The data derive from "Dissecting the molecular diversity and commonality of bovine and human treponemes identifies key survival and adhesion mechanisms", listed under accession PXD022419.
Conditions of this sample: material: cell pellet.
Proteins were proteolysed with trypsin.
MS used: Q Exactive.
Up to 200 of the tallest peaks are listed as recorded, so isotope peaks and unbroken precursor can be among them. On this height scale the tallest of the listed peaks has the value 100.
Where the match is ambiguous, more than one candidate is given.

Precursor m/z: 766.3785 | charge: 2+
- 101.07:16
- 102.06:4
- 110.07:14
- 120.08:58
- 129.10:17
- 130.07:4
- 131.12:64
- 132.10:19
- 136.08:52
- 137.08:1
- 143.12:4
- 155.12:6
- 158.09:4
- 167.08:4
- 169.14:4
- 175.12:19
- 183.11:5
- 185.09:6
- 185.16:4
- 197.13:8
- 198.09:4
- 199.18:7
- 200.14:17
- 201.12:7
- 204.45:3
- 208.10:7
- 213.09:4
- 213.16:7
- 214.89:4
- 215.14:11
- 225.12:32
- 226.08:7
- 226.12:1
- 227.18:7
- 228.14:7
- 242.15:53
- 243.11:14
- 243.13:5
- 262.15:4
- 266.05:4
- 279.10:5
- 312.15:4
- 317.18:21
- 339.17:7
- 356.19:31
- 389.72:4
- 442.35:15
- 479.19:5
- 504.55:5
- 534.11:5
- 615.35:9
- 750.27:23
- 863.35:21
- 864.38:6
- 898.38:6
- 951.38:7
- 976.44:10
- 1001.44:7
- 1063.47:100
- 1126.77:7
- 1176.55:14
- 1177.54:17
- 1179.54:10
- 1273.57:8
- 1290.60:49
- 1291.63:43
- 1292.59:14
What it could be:
1) LQNLSLLYC[+57.0215]DSAL and a sodium ion in place of a proton (+21.982 Da), position not fixed by the fragments [90%]
Source protein: beta-N-acetylhexosaminidase (FUT82_07365, A0A0B7GSA8)
Location: 507-519
Measured neutral mass: 1530.742 Da
Ion assignments:
101.07 Imm-Q
132.10 y1
136.08 Imm-Y
137.08 Imm-Y 13C
183.11 internal LS-H2O
199.18 internal LL-CO
200.14 internal NL-CO
201.12 internal LS
225.12 b2-NH3
227.18 internal LL
228.14 internal NL
242.15 b2
243.11 internal QN
339.17 b3-NH3
356.19 b3
750.27 y6
863.35 y7
976.44 y8
1063.47 y9
1176.55 y10
1273.57 y11-NH3
1290.60 y11